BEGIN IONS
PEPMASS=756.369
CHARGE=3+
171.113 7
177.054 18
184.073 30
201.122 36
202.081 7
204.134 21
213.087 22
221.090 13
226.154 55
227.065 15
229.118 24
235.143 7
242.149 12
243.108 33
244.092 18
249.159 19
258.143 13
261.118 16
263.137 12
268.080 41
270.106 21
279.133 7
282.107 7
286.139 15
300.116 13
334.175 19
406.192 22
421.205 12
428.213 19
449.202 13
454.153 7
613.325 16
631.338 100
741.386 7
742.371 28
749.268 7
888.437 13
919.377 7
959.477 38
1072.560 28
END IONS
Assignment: GPDSNYDIGYIIAEQPKSDGK (0.90)
Molecular formula: C99H151N25O36 | Explained intensity: 49% | Cleavages seen: 9 of 20 | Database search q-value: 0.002 | Observed mass: 2266.085 Da | Cleavage: one end was not made by the enzyme | Order not shown by the fragments: G1-D3, S4-D7, I8-G9, Y10-I11, E14-Q15, P16-K17, S18-D19, G20-K21
Peak identities: 631.338: y6, 959.477: y9, 742.371: y7-17, 1072.560: y10, 406.192: y4, 204.134: y2, 270.106: b3, 428.213: internal PKSD, 334.175: internal IGY, 613.325: y6-18, 286.139: internal DIG, 888.437: y8, 300.116: internal PDS, 449.202: internal YDIG, 741.386: y7-18, 919.377: b9, 454.153: b5-17, 282.107: internal PDS-18, 749.268: b7

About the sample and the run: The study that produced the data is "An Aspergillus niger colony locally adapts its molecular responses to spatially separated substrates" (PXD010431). Sampled organism(s): Aspergillus niger. Conditions of this sample: extract: tryptic peptides. Proteolytic enzyme: trypsin. Spectrometer: Q Exactive.